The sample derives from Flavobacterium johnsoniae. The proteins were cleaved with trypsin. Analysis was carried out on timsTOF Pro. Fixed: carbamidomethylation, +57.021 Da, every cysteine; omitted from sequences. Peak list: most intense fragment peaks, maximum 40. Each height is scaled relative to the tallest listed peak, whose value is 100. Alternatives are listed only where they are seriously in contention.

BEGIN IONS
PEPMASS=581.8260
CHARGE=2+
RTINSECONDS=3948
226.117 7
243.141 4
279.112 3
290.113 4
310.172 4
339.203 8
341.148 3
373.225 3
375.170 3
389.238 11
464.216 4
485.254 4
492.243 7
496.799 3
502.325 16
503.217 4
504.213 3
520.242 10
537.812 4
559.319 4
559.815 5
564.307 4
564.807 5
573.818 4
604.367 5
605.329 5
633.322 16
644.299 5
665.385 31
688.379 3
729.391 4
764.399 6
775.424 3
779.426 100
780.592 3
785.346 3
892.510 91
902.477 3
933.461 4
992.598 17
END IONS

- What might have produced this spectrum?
  GNVINYLEIK, probability 99%

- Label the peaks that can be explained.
  m/z 243.141: a3+
m/z 389.238: y3+
m/z 502.325: y4+
m/z 520.242: int. NYLE
m/z 644.299: b6-NH3+
m/z 665.385: y5+
m/z 779.426: y6+
m/z 892.510: y7+